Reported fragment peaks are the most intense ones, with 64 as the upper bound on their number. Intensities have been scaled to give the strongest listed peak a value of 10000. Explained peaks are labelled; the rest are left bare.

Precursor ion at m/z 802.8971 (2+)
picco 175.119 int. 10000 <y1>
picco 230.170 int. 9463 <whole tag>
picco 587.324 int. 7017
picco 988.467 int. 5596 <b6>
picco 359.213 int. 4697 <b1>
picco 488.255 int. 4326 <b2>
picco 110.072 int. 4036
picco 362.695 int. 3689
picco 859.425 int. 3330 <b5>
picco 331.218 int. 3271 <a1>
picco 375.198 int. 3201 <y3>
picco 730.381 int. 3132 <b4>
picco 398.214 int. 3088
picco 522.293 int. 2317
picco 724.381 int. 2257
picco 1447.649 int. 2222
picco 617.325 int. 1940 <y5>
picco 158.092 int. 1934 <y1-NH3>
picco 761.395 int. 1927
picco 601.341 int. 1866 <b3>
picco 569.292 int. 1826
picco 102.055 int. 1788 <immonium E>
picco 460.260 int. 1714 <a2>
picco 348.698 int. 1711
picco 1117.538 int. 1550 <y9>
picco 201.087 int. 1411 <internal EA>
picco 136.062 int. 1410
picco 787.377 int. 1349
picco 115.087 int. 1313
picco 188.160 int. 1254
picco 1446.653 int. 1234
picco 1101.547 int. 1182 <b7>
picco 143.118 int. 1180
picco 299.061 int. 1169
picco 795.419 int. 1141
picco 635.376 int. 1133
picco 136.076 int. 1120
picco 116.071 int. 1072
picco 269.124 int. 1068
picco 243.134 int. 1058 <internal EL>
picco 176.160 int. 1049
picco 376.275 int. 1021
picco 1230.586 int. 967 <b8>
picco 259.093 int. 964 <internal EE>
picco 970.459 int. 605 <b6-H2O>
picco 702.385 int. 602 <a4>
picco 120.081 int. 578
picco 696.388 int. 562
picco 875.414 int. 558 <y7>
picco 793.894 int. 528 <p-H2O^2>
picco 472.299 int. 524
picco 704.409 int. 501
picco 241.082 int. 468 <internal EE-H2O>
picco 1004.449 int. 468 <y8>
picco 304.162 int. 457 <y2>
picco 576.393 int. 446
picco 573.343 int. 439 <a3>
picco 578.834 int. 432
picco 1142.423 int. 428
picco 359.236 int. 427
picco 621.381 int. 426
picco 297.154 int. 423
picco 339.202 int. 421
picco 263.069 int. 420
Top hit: [+229.1629]-EELEEELEAER [50%]; alternatively [+229.1629]-EELEEEIEAER [50%]
Precursor neutral mass: 1603.780 Da

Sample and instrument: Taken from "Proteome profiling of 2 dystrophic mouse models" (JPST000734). Source organism: Mus musculus. Sample details: strain: C57BL/6 background; material: tibialis anterior muscle; health: mixed: healthy and Duchenne muscular dystrophy models; multiplexed genotypes: wild type, mdx, mdx52 (3 mice each); fraction: IEF fraction 08. Proteolysis: trypsin. Instrument: Q Exactive (fragmentation by HCD).